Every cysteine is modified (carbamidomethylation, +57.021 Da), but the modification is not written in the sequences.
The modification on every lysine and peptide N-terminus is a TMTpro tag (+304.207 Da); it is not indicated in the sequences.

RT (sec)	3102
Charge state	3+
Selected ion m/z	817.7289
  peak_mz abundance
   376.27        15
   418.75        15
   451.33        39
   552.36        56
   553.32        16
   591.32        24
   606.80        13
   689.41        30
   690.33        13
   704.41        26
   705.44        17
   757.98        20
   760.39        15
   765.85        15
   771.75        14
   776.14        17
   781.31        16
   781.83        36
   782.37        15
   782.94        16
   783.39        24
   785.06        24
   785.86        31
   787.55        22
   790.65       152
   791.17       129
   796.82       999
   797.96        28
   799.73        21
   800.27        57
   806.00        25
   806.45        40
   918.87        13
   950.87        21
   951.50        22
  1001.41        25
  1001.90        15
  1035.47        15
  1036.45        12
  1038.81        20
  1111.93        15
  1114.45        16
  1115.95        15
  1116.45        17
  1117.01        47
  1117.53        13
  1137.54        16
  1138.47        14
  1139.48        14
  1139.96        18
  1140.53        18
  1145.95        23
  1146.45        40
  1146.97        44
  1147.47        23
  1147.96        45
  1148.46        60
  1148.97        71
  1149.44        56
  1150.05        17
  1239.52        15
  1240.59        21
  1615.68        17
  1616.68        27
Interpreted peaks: 451.33: y1 +K, 552.36: y2 +T, 689.41: y3 +H, 951.50: y5 +DM[Oxidation], 591.32: b3 +ASQ, 704.41: b4 +I, 950.87: b14(2+), 1001.41: b15(2+) +T, 1616.68: y11-17, 790.65: a5, 553.32: y2 13C, 690.33: y3 13C
Candidate peptides:
  ASQINGCGFCTDM[Oxidation]HTK [90%]
Formula: C89[13C]14H165N25[15N]4O33S3
Calculated mass: 2450.1638 Da
Precursor mass error: +0.4 ppm
Bonds covered: 6 of 15
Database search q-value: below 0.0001
Observed mass: 2450.165 Da

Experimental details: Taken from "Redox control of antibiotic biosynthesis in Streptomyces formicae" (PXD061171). Biological source: Streptomyces formicae. Sample details: material: whole-cell biomass; medium: SFM agar; time: 5 days growth. The proteins underwent trypsin digestion. For these measurements the instrument was Orbitrap Eclipse and fragmentation was done by CID. Fragment tolerance: 0.5 m/z.